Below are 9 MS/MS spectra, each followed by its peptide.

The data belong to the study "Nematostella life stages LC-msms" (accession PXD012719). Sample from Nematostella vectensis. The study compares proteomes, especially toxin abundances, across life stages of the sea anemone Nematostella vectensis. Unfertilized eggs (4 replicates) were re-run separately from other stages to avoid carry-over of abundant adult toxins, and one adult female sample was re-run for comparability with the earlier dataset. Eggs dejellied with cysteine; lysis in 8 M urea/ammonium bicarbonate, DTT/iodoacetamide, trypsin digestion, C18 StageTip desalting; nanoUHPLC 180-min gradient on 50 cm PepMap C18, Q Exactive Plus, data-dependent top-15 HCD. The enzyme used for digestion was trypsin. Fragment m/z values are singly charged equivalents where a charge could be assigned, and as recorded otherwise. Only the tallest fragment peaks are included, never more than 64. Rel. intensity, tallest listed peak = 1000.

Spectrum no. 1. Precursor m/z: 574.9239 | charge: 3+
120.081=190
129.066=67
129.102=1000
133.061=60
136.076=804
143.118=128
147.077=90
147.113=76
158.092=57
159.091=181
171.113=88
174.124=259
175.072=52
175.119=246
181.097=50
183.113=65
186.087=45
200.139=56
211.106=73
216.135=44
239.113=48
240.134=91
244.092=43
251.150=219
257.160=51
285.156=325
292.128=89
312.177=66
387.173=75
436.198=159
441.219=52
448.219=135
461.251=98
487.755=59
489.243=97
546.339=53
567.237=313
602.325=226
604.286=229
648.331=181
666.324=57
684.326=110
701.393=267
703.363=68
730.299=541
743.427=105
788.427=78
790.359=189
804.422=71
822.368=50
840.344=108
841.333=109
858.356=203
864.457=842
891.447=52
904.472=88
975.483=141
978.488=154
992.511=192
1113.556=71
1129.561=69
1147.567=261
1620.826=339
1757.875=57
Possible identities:
1. QVTQSGTYQYMC(+57.02)TR (prob. 90%)
Peak labels: y1 = 175.12 | y3 = 436.20 | y4 = 567.24 | y5 = 730.30 | y6 = 858.36 | y1-NH3 = 158.09 | y6-H2O = 840.34 | y6-NH3 = 841.33 | b2-NH3 = 211.11 | b7-H2O = 684.33 | a2 = 200.14 | immonium Y = 136.08

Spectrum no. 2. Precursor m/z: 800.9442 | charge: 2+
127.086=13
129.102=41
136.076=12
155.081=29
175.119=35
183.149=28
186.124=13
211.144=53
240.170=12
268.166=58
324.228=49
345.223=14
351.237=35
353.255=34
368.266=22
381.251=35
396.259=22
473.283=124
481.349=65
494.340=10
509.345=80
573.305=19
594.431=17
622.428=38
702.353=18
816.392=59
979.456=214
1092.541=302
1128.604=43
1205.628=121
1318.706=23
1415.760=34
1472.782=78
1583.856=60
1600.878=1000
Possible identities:
1. KGPLIIYNNDQGLR (prob. 99%)
Peak labels: y1 = 175.12 | y3 = 345.22 | y4 = 473.28 | y6 = 702.35 | y7 = 816.39 | y8 = 979.46 | y9 = 1092.54 | y10 = 1205.63 | y11 = 1318.71 | y12 = 1415.76 | y13 = 1472.78 | b2 = 186.12 | b4 = 396.26 | b5 = 509.35 | b6 = 622.43 | b10 = 1128.60 | a4 = 368.27 | a5 = 481.35 | a6 = 594.43 | p = 1600.88 | internal GP-CO = 127.09 | internal GP = 155.08 | internal PL-CO = 183.15 | internal PL = 211.14 | internal GPL = 268.17 | internal PLI = 324.23 | internal GPLI = 381.25 | immonium Y = 136.08

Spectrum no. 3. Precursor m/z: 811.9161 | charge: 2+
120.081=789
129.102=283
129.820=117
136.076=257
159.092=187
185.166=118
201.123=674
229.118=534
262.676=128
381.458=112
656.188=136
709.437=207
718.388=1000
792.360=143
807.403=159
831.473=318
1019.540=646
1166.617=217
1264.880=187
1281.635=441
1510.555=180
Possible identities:
1. DLIDFGMIPEFIGR (prob. 90%)
Peak labels: y6 = 718.39 | y7 = 831.47 | y9 = 1019.54 | y10 = 1166.62 | y11 = 1281.64 | b2 = 229.12 | b7 = 792.36 | a2 = 201.12 | immonium F = 120.08

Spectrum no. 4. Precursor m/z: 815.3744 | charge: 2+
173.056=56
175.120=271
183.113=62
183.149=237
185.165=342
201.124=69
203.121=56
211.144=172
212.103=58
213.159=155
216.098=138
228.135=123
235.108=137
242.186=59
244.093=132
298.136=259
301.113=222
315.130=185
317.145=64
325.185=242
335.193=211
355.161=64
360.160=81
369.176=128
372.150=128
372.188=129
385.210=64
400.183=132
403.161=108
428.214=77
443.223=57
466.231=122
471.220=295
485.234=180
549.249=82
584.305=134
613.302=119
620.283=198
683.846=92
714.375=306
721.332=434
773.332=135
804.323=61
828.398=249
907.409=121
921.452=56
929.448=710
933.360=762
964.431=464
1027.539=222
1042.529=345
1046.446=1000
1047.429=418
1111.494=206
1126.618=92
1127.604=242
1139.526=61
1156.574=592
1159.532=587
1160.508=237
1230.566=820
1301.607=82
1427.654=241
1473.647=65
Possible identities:
1. GVDGAAILC(+57.02)C(+57.02)FMSTK (prob. 99%)
Peak labels: y3 = 335.19 | y4 = 466.23 | y5 = 613.30 | y6 = 773.33 | y7 = 933.36 | y8 = 1046.45 | y9 = 1159.53 | y10 = 1230.57 | y11 = 1301.61 | y13 = 1473.65 | b5 = 400.18 | b6 = 471.22 | b7 = 584.31 | a5 = 372.19 | a6 = 443.22 | internal DGA = 244.09 | internal DGAA = 315.13

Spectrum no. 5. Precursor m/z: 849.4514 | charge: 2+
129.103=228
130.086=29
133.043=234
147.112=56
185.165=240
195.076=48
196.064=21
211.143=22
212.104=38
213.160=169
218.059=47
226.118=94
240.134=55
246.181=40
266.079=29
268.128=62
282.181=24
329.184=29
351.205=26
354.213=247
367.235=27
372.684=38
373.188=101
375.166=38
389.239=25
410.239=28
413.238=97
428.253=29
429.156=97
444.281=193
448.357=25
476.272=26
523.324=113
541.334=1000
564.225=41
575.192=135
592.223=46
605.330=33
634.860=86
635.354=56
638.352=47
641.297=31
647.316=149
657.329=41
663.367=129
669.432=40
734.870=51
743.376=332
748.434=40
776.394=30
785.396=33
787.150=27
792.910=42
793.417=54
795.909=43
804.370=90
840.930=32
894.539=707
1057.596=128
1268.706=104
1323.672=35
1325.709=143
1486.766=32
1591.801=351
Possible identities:
1. IVC(+57.02)GPNYPQKPPTVK (prob. 90%)
Peak labels: y1 = 147.11 | y2 = 246.18 | y4 = 444.28 | y5 = 541.33 | y6 = 669.43 | y8 = 894.54 | y9 = 1057.60 | y11 = 1268.71 | y11²⁺ = 634.86 | y12 = 1325.71 | y12²⁺ = 663.37 | y13²⁺ = 743.38 | y14²⁺ = 792.91 | b2 = 213.16 | b3 = 373.19 | b6 = 641.30 | b7 = 804.37 | b14²⁺ = 776.39 | y1-H2O = 129.10 | y1-NH3 = 130.09 | y5-H2O = 523.32 | y13-NH3²⁺ = 734.87 | a2 = 185.17 | p-NH3²⁺ = 840.93 | internal PN = 212.10 | internal C(+57.02)G = 218.06 | internal PQ = 226.12 | internal PQK = 354.21 | internal PNY = 375.17 | internal C(+57.02)GPN = 429.16 | immonium C(cam) = 133.04 | y14²⁺+i = 793.42

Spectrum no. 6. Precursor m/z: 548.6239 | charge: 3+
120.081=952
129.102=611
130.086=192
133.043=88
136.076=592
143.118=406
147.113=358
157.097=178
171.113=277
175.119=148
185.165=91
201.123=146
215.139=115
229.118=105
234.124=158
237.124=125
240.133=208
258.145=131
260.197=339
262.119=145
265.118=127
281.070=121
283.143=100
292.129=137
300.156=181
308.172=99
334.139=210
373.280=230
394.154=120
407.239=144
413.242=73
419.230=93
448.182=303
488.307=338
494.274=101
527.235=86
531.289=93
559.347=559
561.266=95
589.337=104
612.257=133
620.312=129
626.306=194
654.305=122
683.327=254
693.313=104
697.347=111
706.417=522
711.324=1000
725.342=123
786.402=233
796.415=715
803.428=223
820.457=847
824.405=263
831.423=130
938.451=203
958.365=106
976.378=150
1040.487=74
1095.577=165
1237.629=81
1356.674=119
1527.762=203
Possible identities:
1. VAVHSC(+57.02)GINFADILK (prob. 99%)
Peak labels: y1 = 147.11 | y2 = 260.20 | y3 = 373.28 | y4 = 488.31 | y5 = 559.35 | y6 = 706.42 | y7 = 820.46 | y11 = 1237.63 | b2 = 171.11 | b4 = 407.24 | b5 = 494.27 | b6 = 654.31 | b7 = 711.32 | b8 = 824.41 | b9 = 938.45 | y1-H2O = 129.10 | y1-NH3 = 130.09 | y7-NH3 = 803.43 | y12-H2O = 1356.67 | y14-NH3 = 1527.76 | b7-H2O = 693.31 | a2 = 143.12 | a6 = 626.31 | a7 = 683.33 | a8 = 796.42 | internal DI-CO = 201.12 | internal DI = 229.12 | internal NF-CO = 234.12 | internal NF = 262.12 | internal ADI = 300.16 | internal AVH = 308.17 | internal FAD = 334.14 | internal ADIL = 413.24 | internal NFAD = 448.18 | immonium F = 120.08 | immonium C(cam) = 133.04

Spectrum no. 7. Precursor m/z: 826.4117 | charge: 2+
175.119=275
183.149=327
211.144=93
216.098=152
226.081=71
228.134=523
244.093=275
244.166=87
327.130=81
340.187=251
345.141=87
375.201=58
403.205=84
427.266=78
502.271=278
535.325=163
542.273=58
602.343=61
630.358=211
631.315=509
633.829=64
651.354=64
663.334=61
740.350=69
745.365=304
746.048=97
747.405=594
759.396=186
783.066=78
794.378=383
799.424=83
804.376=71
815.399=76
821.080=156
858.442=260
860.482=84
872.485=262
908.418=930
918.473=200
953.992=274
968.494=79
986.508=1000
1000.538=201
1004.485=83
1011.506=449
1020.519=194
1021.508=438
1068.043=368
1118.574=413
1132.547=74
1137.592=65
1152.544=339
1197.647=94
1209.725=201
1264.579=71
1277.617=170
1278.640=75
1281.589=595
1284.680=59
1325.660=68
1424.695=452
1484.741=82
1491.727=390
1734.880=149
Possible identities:
1. VQFEQC(+57.02)LPDFQIK (prob. 99%)
Peak labels: y4 = 535.33 | y6 = 747.41 | y7 = 860.48 | y8 = 1020.52 | y10 = 1277.62 | y11 = 1424.70 | b2 = 228.13 | b3 = 375.20 | b10 = 1264.58

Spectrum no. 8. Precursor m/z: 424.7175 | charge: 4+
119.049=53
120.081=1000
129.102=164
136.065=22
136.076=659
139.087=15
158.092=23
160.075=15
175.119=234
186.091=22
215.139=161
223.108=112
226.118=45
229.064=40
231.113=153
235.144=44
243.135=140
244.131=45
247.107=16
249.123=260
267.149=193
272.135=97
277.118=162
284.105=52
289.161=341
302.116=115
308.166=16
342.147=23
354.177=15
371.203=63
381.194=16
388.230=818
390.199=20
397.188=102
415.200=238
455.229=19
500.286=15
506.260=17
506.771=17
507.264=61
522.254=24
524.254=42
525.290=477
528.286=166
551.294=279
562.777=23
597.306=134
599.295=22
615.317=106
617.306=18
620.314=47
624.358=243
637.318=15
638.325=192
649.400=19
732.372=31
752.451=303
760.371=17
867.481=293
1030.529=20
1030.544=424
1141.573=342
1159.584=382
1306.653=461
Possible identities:
1. IEFFEYDKVHNVR (prob. 95%)
Peak labels: y1 = 175.12 | y3 = 388.23 | y4 = 525.29 | y5 = 624.36 | y6 = 752.45 | y7 = 867.48 | y8 = 1030.54 | y9 = 1159.58 | y10 = 1306.65 | b2 = 243.14 | b3 = 390.20 | y1-NH3 = 158.09 | y3-NH3 = 371.20 | y8-H2O²⁺ = 506.77 | y8-NH3²⁺ = 507.26 | y9-H2O = 1141.57 | a2 = 215.14 | internal DK = 244.13 | internal EF-CO = 249.12 | internal EF = 277.12 | internal YDKV = 506.26 | immonium F = 120.08 | immonium Y = 136.08

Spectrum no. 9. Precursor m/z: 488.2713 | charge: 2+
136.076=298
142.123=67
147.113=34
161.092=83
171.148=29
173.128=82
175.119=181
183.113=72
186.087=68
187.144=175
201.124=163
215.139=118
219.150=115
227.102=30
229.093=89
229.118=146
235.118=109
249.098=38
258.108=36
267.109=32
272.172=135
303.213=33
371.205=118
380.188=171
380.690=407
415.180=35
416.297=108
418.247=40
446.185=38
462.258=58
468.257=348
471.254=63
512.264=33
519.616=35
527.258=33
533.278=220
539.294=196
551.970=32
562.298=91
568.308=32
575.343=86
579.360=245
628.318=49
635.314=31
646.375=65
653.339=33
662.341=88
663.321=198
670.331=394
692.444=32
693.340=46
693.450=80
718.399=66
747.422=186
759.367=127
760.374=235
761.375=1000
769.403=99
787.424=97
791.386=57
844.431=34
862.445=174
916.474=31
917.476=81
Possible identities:
1. LDTALTVDK (prob. 90%)
Peak labels: y1 = 147.11 | y4 = 462.26 | y5 = 575.34 | y6 = 646.38 | y7 = 747.42 | y8 = 862.45 | b2 = 229.12 | y8-H2O = 844.43 | a2 = 201.12